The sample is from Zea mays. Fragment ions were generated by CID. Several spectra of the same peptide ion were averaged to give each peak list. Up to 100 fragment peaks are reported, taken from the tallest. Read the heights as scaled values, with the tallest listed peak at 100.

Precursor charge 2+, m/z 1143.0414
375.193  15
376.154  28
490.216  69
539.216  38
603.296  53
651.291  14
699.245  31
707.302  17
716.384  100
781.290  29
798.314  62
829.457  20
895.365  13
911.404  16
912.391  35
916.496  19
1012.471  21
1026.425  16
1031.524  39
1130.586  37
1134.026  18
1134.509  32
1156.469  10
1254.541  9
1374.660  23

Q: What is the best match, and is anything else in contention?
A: NFNYC(cam)VIDEVDSILIDEAR
Confidence: very strong

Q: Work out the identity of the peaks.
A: 375.19 [y3]; 376.15 [b3]; 490.22 [y4]; 539.22 [b4]; 603.30 [y5]; 699.25 [b5]; 716.38 [y6]; 781.29 [b6-NH3]; 798.31 [b6]; 829.46 [y7]; 911.40 [b7]; 916.50 [y8]; 1012.47 [y17²⁺]; 1026.43 [b8]; 1031.52 [y9]; 1130.59 [y10]; 1134.03 [p-H2O²⁺]; 1134.51 [p-NH3²⁺]; 1254.54 [b10]; 1374.66 [y12]

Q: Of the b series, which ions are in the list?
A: b3, b4, b5, b6, b7, b8 and b10.